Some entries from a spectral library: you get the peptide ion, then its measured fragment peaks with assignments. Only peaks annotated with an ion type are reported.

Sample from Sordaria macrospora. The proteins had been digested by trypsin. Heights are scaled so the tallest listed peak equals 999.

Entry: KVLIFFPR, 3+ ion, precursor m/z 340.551
(120.081; 999) = imm F; (272.171; 466) = y2; (419.239; 222) = y3; (84.081; 220) = imm K-17; (175.119; 213) = y1; (86.097; 155) = imm L/I; (454.338; 132) = b4; (566.308; 127) = y4;
(255.145; 75) = y2-17; (426.344; 53) = a4; (601.404; 50) = b5; (323.244; 39) = b3-18; (573.410; 36) = a5; (158.093; 22) = y1-17; (313.260; 20) = a3; (374.243; 19) = int LIF;
(228.171; 18) = b2; (254.161; 18) = y2-18; (324.228; 17) = b3-17; (436.326; 16) = b4-18; (101.107; 15) = a1; (136.589; 15) = y2^2+; (112.087; 15) = imm R-17; (326.243; 13) = int VLI;
(211.144; 11) = b2-17
Match probability: 0.99

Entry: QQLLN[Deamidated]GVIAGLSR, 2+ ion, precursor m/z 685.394
(887.495; 999) = y9; (772.468; 450) = y8; (1000.579; 374) = y10; (353.182; 330) = b3-17; (1113.662; 288) = y11; (240.098; 198) = b2-17; (616.379; 154) = y6; (503.294; 143) = y5;
(239.114; 139) = b2-18; (676.389; 131) = precursor-18^2+; (352.198; 128) = b3-18; (257.125; 119) = b2; (580.307; 96) = b5-18; (370.210; 91) = b3; (715.441; 71) = y7; (129.103; 69) = int GV-28;
(465.284; 67) = b4-18; (432.256; 63) = y4; (101.071; 53) = a1; (175.119; 52) = y1; (262.151; 45) = y2; (129.066; 44) = int AG; (869.479; 43) = y9-18; (466.264; 43) = b4-17;
(157.098; 36) = int GV; (870.468; 35) = y9-17; (982.577; 20) = y10-18; (385.208; 19) = int LN[Deamidated]GV
Match probability: 0.99